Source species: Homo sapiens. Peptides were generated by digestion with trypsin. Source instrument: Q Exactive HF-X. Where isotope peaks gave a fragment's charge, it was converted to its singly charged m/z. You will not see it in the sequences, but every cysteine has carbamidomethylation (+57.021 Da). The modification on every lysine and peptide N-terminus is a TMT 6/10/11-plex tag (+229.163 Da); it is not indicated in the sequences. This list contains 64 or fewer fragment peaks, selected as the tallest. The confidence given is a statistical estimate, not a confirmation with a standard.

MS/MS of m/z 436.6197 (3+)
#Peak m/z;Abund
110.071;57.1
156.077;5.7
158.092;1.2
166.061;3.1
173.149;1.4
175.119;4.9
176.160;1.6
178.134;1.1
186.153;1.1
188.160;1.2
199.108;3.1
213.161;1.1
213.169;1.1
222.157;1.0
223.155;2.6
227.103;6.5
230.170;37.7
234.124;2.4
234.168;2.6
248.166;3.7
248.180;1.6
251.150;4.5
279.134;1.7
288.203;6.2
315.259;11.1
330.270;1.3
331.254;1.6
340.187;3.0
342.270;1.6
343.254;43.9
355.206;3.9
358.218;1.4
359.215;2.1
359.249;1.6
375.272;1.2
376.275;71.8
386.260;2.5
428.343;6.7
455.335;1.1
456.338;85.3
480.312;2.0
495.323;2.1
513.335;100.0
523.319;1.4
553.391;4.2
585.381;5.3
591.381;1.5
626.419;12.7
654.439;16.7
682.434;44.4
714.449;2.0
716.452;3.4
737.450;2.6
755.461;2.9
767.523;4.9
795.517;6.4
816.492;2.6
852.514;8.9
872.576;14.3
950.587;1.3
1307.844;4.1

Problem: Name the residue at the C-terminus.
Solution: The residue is lysine (K).

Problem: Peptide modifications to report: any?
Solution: No reportable modification.

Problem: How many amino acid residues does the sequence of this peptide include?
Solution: 7 amino acid residues.

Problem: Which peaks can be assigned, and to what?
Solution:
376.275 y1 +K
513.335 y2 +H
626.419 y3 +L
755.461 y4 +E
852.514 y5 +P
343.254 b1 +L
456.338 b2 +L
553.391 b3 +P
682.434 b4 +E
795.517 b5 +L
359.249 y1-NH3
495.323 y2-H2O
737.450 y4-H2O
315.259 a1
428.343 a2
654.439 a4
767.523 a5
1307.844 precursor
199.108 int. PE-CO
223.155 int. LH-CO
227.103 int. PE
251.150 int. LH
340.187 int. LPE
110.071 imm(H)
230.170 intact tag

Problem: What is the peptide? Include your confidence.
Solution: LLPELHK
Estimated probability: 0.99
Runners-up: none

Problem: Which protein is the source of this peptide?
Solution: Long-chain fatty acid transport protein 4 (SLC27A4, Q6P1M0), residues 584 to 590.

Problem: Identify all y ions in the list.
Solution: y1, y2, y3, y4 and y5.

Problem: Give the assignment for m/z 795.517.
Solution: m/z 795.517, ion b5, the first 5 residues (LLPEL), charge 1+.